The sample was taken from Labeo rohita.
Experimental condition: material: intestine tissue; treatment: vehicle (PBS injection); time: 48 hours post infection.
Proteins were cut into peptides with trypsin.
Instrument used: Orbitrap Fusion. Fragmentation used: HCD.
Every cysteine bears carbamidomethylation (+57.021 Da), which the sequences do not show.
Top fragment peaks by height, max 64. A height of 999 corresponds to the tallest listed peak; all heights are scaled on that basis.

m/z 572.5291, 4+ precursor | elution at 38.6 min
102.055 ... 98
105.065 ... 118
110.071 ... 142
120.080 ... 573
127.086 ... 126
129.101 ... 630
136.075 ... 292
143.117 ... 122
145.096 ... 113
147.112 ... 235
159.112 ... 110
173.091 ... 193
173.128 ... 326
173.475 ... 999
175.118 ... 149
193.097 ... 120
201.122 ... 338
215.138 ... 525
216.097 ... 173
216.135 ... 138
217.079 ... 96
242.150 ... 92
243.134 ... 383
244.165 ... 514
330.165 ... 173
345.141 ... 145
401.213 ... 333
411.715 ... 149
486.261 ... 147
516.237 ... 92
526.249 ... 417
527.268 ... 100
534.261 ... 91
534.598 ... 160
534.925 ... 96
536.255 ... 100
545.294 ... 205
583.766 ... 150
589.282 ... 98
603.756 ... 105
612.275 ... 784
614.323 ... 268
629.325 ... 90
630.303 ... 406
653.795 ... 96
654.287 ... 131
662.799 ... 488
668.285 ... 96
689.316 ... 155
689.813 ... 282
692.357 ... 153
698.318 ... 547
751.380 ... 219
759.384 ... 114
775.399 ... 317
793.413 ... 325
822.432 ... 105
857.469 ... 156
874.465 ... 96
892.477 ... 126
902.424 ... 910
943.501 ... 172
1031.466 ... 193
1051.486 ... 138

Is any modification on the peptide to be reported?
Modifications to report: none.

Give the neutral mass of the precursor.
2286.087 Da; that is (m/z − 1.00728) times 4.

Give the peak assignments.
{"147.112": "y1 +K", "244.165": "y2 +P", "486.261": "y4 +NQ", "614.323": "y5 +Q", "751.380": "y6 +H", "822.432": "y7 +A", "411.715": "y7²⁺", "1051.486": "y10 +GGD", "526.249": "y10²⁺", "583.766": "y11²⁺ +D", "612.275": "y12²⁺ +G", "662.799": "y13²⁺ +T", "698.318": "y14²⁺ +A", "216.135": "b2 +SK", "545.294": "b5 +SEL", "692.357": "b6 +F", "793.413": "b7 +T", "892.477": "b8 +V", "129.101": "y1-H2O", "603.756": "y12-NH3²⁺", "653.795": "y13-H2O²⁺", "654.287": "y13-NH3²⁺", "689.316": "y14-H2O²⁺", "689.813": "y14-NH3²⁺", "775.399": "b7-H2O", "874.465": "b8-H2O", "145.096": "internal AT-CO", "173.091": "internal AT", "173.128": "internal TV-CO", "201.122": "internal TV", "215.138": "internal EL-CO", "243.134": "internal EL", "330.165": "internal SEL", "345.141": "internal ATGD", "102.055": "imm(E)", "110.071": "imm(H)", "120.080": "imm(F)"}

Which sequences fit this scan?
1. SKSELFTVATGDGGDAHQNQPK (secure, 99%)

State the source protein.
Aquaporin-8-like protein (ROHU_033892, A0A498L8T1), residues 6 to 27.

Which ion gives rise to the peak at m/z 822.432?
m/z 822.432 corresponds to y7, i.e. the last 7 residues (AHQNQPK), charge 1+.

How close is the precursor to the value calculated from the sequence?
The deviation from the calculated m/z of 572.5292 is -0.2 ppm.

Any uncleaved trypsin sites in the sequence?
Missed cleavage count: 1; located after K2.